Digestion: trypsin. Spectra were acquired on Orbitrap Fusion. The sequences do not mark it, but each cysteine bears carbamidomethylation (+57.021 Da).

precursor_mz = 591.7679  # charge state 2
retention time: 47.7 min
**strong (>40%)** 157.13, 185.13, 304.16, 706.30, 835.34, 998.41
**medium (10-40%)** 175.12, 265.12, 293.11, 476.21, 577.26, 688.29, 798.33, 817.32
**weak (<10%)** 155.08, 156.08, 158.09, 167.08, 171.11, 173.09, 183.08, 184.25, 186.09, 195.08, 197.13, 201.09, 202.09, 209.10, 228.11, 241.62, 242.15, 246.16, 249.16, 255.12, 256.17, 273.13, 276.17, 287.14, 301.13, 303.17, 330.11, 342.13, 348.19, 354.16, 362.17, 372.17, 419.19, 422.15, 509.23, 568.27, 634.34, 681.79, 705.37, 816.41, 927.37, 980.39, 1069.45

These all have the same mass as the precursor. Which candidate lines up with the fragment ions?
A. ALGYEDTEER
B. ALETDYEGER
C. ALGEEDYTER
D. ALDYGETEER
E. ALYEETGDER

The peptide is ALYEETGDER (E).

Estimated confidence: 99%
Assigned peaks: 157.13: a2 | 158.09: y1-NH3 | 175.12: y1 | 185.13: b2 | 265.12: internal-YE-CO | 287.14: y2-NH3 | 293.11: internal-YE | 304.16: y2 | 348.19: b3 | 419.19: y3 | 422.15: internal-YEE | 476.21: y4 | 577.26: y5 | 688.29: y6-H2O | 706.30: y6 | 817.32: y7-H2O | 835.34: y7 | 980.39: y8-H2O | 998.41: y8
Apparently also in the isolation window: LAAEDDYETR/2 at m/z 591.77, with 256.17: b3 | 276.17: y2 | 568.27: y4 | 798.33: y6 | 927.37: y7